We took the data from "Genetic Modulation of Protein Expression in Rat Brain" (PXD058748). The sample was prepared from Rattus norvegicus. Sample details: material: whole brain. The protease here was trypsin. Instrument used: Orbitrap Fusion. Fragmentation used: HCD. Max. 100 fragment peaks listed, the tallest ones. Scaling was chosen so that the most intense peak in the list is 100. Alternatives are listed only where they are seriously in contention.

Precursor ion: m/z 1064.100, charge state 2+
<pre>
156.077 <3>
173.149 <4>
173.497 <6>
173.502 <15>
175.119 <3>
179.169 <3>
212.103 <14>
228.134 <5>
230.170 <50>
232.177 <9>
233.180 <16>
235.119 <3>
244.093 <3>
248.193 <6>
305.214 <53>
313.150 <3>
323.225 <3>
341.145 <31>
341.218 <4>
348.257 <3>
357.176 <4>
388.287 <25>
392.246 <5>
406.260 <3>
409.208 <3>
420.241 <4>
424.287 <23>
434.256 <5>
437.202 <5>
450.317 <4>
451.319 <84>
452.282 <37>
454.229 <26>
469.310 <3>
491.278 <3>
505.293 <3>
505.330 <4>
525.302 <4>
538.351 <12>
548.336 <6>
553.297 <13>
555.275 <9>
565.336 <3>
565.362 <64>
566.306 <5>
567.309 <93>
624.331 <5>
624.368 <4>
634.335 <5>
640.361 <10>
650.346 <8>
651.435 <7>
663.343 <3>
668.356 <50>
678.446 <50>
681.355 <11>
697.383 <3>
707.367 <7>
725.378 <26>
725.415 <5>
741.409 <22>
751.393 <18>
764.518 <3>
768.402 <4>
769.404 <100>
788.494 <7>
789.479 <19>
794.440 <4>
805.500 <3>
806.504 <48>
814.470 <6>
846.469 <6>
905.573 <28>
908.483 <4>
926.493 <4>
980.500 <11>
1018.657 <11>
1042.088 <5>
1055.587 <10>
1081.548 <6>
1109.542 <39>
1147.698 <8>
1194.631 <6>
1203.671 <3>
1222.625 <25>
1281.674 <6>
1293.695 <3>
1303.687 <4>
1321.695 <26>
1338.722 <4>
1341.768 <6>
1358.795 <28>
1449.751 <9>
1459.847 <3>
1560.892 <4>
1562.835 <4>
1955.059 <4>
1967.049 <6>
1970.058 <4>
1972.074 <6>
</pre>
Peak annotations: 451.319 (y1) | 565.362 (y2) | 678.446 (y3) | 806.504 (y4) | 905.573 (y5) | 1018.657 (y6) | 1147.698 (y7) | 1358.795 (y9) | 1459.847 (y10) | 1560.892 (y11) | 452.282 (b1) | 567.309 (b2) | 668.356 (b3) | 769.404 (b4) | 980.500 (b6) | 1109.542 (b7) | 1222.625 (b8) | 1321.695 (b9) | 1449.751 (b10) | 1562.835 (b11) | 548.336 (y2-NH3) | 788.494 (y4-H2O) | 789.479 (y4-NH3) | 1341.768 (y9-NH3) | 650.346 (b3-H2O) | 751.393 (b4-H2O) | 1303.687 (b9-H2O) | 424.287 (a1) | 640.361 (a3) | 741.409 (a4) | 1081.548 (a7) | 1194.631 (a8) | 1293.695 (a9) | 1055.587 (prec-NH3++) | 212.103 (int PN) | 228.134 (int VQ) | 244.093 (int NE) | 313.150 (int TPN) | 341.145 (int PNE) | 341.218 (int LVQ) | 357.176 (int NEL) | 454.229 (int PNEL) | 553.297 (int PNELV) | 681.355 (int PNELVQ) | 305.214 (whole tag)
What it could be:
1. [TMTpro]-FDTTPNELVQLNK[TMTpro], confident
Modified residues: a TMTpro tag on the N-terminus and a TMTpro tag on K13 | Calculated monoisotopic mass: 2126.1869 Da | Explained intensity: 74% | From protein: Oxidation resistance protein 1 (Oxr1, Q4V8B0) | Residues whose order the peaks leave open: P5-N6